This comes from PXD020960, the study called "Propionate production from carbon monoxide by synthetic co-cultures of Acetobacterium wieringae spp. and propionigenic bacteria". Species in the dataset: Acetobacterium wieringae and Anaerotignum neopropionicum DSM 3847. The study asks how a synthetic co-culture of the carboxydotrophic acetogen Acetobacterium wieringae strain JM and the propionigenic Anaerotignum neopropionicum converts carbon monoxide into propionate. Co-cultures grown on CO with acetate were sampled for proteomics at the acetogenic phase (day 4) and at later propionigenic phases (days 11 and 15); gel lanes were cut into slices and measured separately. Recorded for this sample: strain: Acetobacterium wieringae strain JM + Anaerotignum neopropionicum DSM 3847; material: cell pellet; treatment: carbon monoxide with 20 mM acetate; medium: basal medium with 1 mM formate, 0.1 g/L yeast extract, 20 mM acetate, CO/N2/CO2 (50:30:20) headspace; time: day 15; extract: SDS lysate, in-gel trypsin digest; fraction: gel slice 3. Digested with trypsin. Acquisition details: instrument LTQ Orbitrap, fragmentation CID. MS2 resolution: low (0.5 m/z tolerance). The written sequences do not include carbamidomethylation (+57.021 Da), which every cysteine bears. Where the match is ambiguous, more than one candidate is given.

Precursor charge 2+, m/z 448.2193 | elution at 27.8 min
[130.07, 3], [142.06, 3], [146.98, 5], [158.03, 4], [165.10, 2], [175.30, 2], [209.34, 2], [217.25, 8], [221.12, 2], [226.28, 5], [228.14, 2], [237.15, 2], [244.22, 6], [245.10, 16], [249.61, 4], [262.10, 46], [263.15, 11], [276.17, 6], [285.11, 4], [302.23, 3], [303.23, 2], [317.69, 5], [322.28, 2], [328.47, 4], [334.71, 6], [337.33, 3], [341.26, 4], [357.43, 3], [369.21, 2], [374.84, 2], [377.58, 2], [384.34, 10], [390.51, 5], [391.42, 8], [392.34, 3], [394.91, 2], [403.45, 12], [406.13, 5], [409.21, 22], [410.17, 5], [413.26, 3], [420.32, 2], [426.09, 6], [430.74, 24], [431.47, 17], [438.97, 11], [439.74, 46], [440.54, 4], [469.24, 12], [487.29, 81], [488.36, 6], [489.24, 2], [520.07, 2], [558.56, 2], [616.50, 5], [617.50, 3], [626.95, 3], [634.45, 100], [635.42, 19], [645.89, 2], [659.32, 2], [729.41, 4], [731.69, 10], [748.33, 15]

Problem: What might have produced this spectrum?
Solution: FNFPGADK - near certain

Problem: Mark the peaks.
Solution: {"130.07": "y1-NH3", "245.10": "b2-NH3 or y2-NH3", "262.10": "y2 or b2", "409.21": "b3", "410.17": "b3 M+1", "469.24": "y5-H2O", "487.29": "y5", "634.45": "y6", "635.42": "y6 M+1", "748.33": "y7"}